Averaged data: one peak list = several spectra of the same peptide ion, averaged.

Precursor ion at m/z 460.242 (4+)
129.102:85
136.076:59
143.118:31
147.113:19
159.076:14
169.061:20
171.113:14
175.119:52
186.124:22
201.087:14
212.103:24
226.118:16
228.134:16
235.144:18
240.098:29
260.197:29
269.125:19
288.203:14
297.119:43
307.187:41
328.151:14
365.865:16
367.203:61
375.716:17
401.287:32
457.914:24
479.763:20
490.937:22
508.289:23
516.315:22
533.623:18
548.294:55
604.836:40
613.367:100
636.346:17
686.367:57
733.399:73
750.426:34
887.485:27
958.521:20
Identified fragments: y1 at 175.119, y2 at 288.203, y3 at 401.287, y4 at 516.315, y5 at 613.367, y5^2 at 307.187, y6 at 750.426, y6^2 at 375.716, y7 at 887.485, y8 at 958.521, y8^2 at 479.763, y9^2 at 548.294, y9^3 at 365.865, y10^2 at 604.836, y11^2 at 686.367, y11^3 at 457.914, y12^3 at 490.937, y14^3 at 533.623, b2 at 169.061, b3 at 240.098, b4 at 297.119, y6-17 at 733.399, y6-17^2 at 367.203, a3 at 212.103, a4 at 269.125, internal AV-28 at 143.118, internal AV at 171.113, internal GAV at 228.134, Y immonium at 136.076
What it could be:
1. Q(pyro)GAGAVYLHAHHPDILR [firm]
Explained intensity: 79%
Source protein: Ribonucleoside-diphosphate reductase 2 subunit alpha (nrdE, P39452)
Position in protein: 252-268
Species: Escherichia coli
Residues whose order the peaks leave open: Q1-G2

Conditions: This sample is of Escherichia coli origin. Spectra were acquired by HCD fragmentation.